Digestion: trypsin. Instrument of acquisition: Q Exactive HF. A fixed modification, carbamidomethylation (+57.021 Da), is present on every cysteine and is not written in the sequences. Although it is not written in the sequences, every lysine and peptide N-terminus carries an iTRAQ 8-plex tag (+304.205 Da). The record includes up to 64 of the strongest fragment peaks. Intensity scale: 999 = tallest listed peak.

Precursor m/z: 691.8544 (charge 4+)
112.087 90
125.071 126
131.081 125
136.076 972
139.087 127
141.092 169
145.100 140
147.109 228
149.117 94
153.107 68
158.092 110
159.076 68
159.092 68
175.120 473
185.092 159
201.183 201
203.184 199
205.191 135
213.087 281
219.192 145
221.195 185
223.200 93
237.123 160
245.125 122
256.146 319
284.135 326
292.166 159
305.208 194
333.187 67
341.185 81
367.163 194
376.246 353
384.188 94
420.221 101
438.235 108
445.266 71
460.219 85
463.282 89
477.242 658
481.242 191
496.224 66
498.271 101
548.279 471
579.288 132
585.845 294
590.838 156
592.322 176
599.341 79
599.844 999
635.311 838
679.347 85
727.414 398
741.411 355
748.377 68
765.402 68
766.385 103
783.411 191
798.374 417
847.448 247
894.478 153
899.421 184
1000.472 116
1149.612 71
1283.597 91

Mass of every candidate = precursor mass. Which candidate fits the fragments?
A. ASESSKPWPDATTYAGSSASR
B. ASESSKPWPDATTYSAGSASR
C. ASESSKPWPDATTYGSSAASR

Answer: B

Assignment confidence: 99%
Matched peaks:
112.087,Imm-R-NH3
131.081,int. SA-CO
136.076,Imm-Y
158.092,y1-NH3
159.076,int. SA
159.092,Imm-W
175.120,y1
185.092,int. PD-CO
213.087,int. PD
245.125,y2-NH3
333.187,y3
376.246,b1
420.221,y4
445.266,b2-H2O
460.219,y5-NH3
463.282,b2
477.242,y5
548.279,y6
590.838,b6-H2O^2
592.322,b3
599.844,b6^2
635.311,y7
679.347,b4
741.411,b8^2
748.377,b5-H2O
766.385,b5
798.374,y8
847.448,b10^2
899.421,y9
1000.472,y10
1283.597,y13